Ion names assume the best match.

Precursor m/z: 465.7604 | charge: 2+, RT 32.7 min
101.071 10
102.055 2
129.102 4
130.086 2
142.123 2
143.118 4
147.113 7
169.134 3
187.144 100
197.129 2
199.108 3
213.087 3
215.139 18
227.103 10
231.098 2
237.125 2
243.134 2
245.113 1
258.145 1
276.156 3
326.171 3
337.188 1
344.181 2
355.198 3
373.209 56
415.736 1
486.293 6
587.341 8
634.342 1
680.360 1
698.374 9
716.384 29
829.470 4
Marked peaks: y1 (147.11), y2 (276.16), y3 (373.21), y4 (486.29), y5 (587.34), y6 (716.38), y7 (829.47), b2 (215.14), b3 (344.18), y1-H2O (129.10), y1-NH3 (130.09), y2-H2O (258.15), y3-H2O (355.20), y6-H2O (698.37), b2-H2O (197.13), b3-H2O (326.17), a2 (187.14), internal-PE-CO (199.11), internal-ET-H2O (213.09), internal-PE (227.10), internal-ET (231.10), internal-LE (243.13), imm(E) (102.06)
Match: TLETLPEK, very strong
PTMs: none; Molecular formula: C41H71N9O15; Calculated mass: 929.5070 Da; Cleavages seen: 7 of 7; Protein: Porphobilinogen deaminase (HMBS, P08397)

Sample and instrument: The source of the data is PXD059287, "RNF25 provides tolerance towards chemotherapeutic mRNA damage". The sample is from Homo sapiens. Sample conditions: strain: HAP1; material: cells; dose: 5 µM; time: 4 hours; extract: diGly (ubiquitin remnant) peptide enrichment. Proteolysis was carried out with trypsin. Fragment spectra were generated by HCD and measured on Q Exactive Plus.